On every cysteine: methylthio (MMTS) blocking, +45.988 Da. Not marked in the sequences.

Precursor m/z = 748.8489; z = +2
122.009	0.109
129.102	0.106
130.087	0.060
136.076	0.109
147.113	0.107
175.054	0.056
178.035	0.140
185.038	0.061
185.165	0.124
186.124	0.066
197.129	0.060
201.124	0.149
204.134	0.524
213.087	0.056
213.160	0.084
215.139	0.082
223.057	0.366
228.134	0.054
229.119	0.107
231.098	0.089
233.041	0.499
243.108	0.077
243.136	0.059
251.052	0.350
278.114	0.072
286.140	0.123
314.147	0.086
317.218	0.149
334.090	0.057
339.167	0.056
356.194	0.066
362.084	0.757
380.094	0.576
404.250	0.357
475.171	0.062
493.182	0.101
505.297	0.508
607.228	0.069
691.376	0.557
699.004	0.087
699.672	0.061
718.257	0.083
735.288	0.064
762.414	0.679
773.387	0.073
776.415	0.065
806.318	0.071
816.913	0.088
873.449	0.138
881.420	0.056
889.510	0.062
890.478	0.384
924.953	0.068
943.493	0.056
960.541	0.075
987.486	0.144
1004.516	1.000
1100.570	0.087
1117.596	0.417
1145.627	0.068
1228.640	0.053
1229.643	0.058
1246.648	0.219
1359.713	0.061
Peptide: CTELNQAWTSLGK (99%)
PTMs: only the fixed ones
Elemental formula: C63H101N17O21S2
Share of listed intensity explained: 83%
Backbone bonds with an ion: 11 of 12
Neutral mass: 1495.683 Da
Order not fixed by the main ion series: C1-T2
Fragment annotation: {"a1": 122.009, "y1-H2O": 129.102, "y1-NH3": 130.087, "y1": 147.113, "y2-H2O": 186.124, "internal-SL": 201.124, "y2": 204.134, "internal-TE-H2O": 213.087, "internal-EL-CO": 215.139, "a2": 223.057, "internal-LN": 228.134, "internal-TE": 231.098, "b2-H2O": 233.041, "internal-NQ": 243.108, "internal-EL": 243.136, "b2": 251.052, "internal-NQA": 314.147, "y3": 317.218, "internal-LNQ": 356.194, "b3-H2O": 362.084, "b3": 380.094, "y4": 404.250, "b4-H2O": 475.171, "b4": 493.182, "y5": 505.297, "b5": 607.228, "y6": 691.376, "b6-NH3": 718.257, "y7": 762.414, "b7": 806.318, "y8-NH3": 873.449, "y8": 890.478, "y9-NH3": 987.486, "y9": 1004.516, "y10-NH3": 1100.570, "y10": 1117.596, "y11-H2O": 1228.640, "y11-H2O isotope": 1229.643, "y11": 1246.648}

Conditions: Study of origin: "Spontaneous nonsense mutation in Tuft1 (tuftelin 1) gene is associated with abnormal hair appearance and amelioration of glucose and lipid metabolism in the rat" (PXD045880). Sample organism: Rattus norvegicus. Liver powder solubilised in 1% SDS, reduced with TCEP, alkylated with MMTS, SP4 cleanup, Lys-C/trypsin digestion, C18 desalting; 50 cm C18 nanoLC, 120 min gradient, Orbitrap Exploris 480 DDA with FAIMS (-40/-60 V). Recorded for this sample: strain: BXH6 recombinant inbred; material: liver; genotype: wild type. Protease used: trypsin. Recorded with HCD fragmentation (instrument: Orbitrap Exploris 480).